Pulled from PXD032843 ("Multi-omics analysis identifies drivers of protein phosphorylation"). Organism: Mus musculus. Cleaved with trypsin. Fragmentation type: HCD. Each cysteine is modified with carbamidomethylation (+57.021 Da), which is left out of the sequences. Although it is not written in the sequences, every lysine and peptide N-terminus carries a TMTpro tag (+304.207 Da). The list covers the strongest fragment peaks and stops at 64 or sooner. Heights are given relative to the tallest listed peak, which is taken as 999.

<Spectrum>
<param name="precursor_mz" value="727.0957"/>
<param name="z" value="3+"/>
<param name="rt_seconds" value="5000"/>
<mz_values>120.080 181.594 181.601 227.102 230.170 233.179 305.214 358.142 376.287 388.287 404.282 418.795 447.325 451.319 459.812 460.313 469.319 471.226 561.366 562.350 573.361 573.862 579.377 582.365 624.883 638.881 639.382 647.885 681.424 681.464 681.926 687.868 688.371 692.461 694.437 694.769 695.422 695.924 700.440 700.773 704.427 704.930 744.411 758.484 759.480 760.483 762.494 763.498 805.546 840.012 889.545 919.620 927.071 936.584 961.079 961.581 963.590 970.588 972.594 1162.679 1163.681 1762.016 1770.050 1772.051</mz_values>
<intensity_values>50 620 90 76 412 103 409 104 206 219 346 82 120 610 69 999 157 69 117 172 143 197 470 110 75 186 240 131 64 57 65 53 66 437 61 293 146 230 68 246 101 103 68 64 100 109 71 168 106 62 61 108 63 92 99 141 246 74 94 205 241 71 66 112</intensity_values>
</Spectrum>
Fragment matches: 451.319 y1 +K; 579.377 y2 +Q; 692.461 y3 +I; 805.546 y4 +I; 936.584 y5 +M; 1162.679 y7 +PE; 404.282 b1 +V; 418.795 b2^2 +K; 687.868 b6^2; 744.411 b7^2 +I; 561.366 y2-18; 562.350 y2-17; 919.620 b3-98; 460.313 b3-98^2; 573.361 b5-98^2; 638.881 b6-98^2; 695.422 b7-98^2; 376.287 a1; 694.437 p-98^3; 227.102 internal PE; 358.142 internal PEM; 471.226 internal PEMI; 305.214 whole tag; 573.862 b5-98^2 M+1; 639.382 b6-98^2 M+1; 688.371 b6^2 M+1; 695.924 b7-98^2 M+1; 1163.681 y7 M+1
Candidate sequences:
1) VKT[Phospho]PEMIIQK (confidence 0.99)
Error: -0.7 ppm | Intensity explained: 57% | Cleavages seen: 8 of 9 | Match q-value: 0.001 | Protein: AHNAK nucleoprotein (Ahnak, E9Q616) | Residues: 494-503 | Order taken from the database: P4-E5